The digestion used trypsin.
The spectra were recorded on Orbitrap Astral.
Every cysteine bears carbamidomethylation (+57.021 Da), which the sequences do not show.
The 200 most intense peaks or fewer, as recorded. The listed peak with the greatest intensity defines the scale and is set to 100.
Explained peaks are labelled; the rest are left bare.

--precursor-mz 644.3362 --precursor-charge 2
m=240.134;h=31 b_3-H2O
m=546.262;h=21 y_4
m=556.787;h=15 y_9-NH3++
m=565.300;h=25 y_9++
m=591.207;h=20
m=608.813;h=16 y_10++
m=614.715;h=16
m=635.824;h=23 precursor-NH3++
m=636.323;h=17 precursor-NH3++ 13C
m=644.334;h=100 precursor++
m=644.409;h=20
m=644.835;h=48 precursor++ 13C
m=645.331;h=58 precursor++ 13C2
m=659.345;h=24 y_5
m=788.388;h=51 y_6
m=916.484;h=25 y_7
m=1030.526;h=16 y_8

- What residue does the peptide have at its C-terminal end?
  R, arginine.

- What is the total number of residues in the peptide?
  11 residues.

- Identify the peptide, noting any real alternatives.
  ASVNKELENQR
Posterior probability: 99%
Alternatives: none

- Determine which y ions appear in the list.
  y4, y5, y6, y7, y8, y9 and y10.

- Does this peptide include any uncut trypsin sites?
  Yes; the enzyme missed 1, after K5.